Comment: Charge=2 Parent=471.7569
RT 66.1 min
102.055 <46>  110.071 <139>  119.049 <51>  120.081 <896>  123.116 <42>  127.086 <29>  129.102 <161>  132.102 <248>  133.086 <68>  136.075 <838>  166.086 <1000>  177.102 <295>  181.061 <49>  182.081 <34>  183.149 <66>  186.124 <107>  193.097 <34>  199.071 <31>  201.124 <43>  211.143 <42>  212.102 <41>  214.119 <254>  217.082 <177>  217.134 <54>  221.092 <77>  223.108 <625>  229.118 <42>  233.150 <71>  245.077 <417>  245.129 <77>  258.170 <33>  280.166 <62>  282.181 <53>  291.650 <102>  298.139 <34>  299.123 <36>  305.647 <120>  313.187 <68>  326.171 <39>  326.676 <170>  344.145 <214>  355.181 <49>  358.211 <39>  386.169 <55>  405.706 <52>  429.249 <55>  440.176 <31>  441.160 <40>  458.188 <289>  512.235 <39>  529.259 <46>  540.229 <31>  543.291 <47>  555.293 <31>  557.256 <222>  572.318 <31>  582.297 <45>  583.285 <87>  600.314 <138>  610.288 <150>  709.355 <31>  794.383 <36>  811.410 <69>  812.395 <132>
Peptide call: FPIANGPNL
Posterior probability: 0.99
PTMs: none; Molecular formula: C44H67N11O12; Monoisotopic mass: 941.4971 Da; Precursor error: +2.3 ppm; Matched intensity: 22%; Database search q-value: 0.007; Protein: Ubiquitin-protein ligase E3C (UBE3C, Q15386); Position in protein: 86-94; Organism: Homo sapiens; Neutral mass: 941.499 Da
Explained peaks:
* 120.081 = Imm-F
* 132.102 = y1+
* 600.314 = b6+
* 583.285 = b6-NH3+
* 245.129 = b2+
* 811.410 = b8+
* 429.249 = b4+
* 217.134 = a2+
* 282.181 = int(PIA)
* 543.291 = b5+
* 582.297 = b6-H2O+
* 229.118 = y2-NH3+
* 326.171 = y3-NH3+
* 358.211 = b3+
* 794.383 = b8-NH3+
* 572.318 = a6+

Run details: Material from Homo sapiens was analysed. The sample: strain: LP-1; material: cell line MHC class I immunopeptides; extract: sequential acetonitrile elution (mix). The peptides were measured without protease digestion. Run on Q Exactive, fragmented with HCD.